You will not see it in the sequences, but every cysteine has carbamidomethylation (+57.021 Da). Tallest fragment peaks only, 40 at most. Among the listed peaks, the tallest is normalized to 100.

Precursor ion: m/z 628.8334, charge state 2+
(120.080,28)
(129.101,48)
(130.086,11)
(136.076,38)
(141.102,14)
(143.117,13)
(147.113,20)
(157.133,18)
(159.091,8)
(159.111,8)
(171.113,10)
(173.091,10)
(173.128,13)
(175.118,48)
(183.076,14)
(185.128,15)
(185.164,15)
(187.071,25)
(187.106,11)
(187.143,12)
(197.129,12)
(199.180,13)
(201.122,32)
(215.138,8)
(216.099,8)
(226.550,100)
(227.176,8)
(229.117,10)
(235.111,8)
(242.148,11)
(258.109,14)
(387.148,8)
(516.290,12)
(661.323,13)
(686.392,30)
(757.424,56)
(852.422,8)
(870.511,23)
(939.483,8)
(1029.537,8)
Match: EAGEIAGLNVQR
Chance of being right: 0.99
Calculated monoisotopic mass: 1255.6521 Da | Precursor mass error: +0.1 ppm | Bonds covered: 6 of 11 | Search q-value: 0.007 | Residues whose order the peaks leave open: E1-G3, G7-L8, N9-Q11
Annotated peaks:
m/z 757.424: y_7
m/z 175.118: y_1
m/z 686.392: y_6
m/z 870.511: y_8
m/z 258.109: b_3
m/z 183.076: b_2-H2O
m/z 516.290: y_4
m/z 242.148: int. IAG
m/z 173.091: a_2
m/z 387.148: b_4

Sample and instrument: The sample: material: tomb wall material. The peptides come from proteins digested with trypsin. For these measurements the instrument was Orbitrap Exploris 480 and fragmentation was done by HCD.